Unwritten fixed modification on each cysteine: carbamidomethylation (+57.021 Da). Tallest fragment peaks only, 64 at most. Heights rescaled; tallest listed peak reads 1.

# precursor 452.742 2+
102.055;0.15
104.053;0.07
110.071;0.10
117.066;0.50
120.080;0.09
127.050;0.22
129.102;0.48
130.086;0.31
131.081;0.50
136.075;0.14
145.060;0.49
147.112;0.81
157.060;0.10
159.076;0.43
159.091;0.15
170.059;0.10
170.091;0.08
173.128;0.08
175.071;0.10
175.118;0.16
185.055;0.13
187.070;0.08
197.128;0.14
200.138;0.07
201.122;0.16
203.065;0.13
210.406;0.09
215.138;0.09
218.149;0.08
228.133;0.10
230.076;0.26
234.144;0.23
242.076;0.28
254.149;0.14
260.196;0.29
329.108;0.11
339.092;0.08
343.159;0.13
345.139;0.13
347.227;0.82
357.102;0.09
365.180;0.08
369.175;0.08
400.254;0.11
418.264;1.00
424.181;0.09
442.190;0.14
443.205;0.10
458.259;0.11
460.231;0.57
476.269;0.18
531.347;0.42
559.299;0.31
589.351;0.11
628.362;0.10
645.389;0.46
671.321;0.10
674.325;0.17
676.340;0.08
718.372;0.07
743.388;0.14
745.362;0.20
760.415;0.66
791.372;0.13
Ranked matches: {"GSDNLASLK": "99%"}
PTMs: none
From protein: Hypoxanthine phosphoribosyltransferase (LOC116301733, A0A6P8IJT1)
Precursor neutral mass: 903.469 Da
Termini: one end was not made by the enzyme
Residues whose order the peaks leave open: G1-S2
Labelled peaks:
147.112  y1
260.196  y2
347.227  y3
418.264  y4
531.347  y5
645.389  y6
760.415  y7
145.060  b2
129.102  y1-18
130.086  y1-17
400.254  y4-18
201.122  y4-17^2+
628.362  y6-17
743.388  y7-17
127.050  b2-18
242.076  b3-18
357.102  b4-17
117.066  a2
131.081  int(AS-28)
159.076  int(AS)
175.071  int(SD-28)
185.055  int(SD-18)
200.138  int(NL-28)
203.065  int(SD)
228.133  int(NL)
230.076  int(DN)
343.159  int(DNL)

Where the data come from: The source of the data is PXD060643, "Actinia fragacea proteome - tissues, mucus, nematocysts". Species: Actinia fragacea. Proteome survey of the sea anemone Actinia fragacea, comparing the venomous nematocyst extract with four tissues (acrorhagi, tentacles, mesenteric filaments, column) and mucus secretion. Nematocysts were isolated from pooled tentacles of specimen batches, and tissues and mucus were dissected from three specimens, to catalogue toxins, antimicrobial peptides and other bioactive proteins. Experimental condition: extract: SDT buffer protein extract, trypsin digest. The digest was prepared with trypsin. Analysis was carried out on Q Exactive HF.